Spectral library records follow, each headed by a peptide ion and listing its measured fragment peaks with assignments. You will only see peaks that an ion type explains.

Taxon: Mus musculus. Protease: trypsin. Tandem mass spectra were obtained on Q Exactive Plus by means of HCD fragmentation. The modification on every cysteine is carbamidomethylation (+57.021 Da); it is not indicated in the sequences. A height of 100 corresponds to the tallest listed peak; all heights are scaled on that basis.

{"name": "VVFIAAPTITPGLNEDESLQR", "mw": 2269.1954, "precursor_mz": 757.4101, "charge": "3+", "mz_values": [171.149, 175.118, 199.143, 242.149, 332.195, 346.212, 503.296, 601.374, 629.305, 632.334, 747.362, 876.408, 990.443, 1103.527, 1160.554, 1257.604, 1358.654], "intensity_values": [36, 25, 31, 14, 15, 22, 21, 15, 51, 25, 32, 25, 45, 14, 26, 100, 16], "ion": ["a2", "y1", "b2", "LQ internal", "FIA internal", "b3", "y4", "b6", "y11^2", "y5", "y6", "y7", "y8", "y9", "y10", "y11", "y12"]}
Confidence: near certain

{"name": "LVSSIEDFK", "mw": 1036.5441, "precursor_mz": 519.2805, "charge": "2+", "mz_values": [72.081, 84.045, 84.081, 86.097, 102.055, 120.081, 129.102, 130.086, 147.113, 173.128, 185.165, 201.123, 213.159, 294.181, 409.208, 538.250, 738.369, 825.397], "intensity_values": [34, 9, 14, 100, 7, 20, 18, 8, 13, 4, 52, 5, 15, 12, 6, 5, 4, 28], "ion": ["V immonium", "E-18 immonium", "K-17 immonium", "L/I immonium", "E immonium", "F immonium", "y1-18", "y1-17", "y1", "SI-28 internal", "a2", "SI internal", "b2", "y2", "y3", "y4", "y6", "y7"]}
Confidence: near certain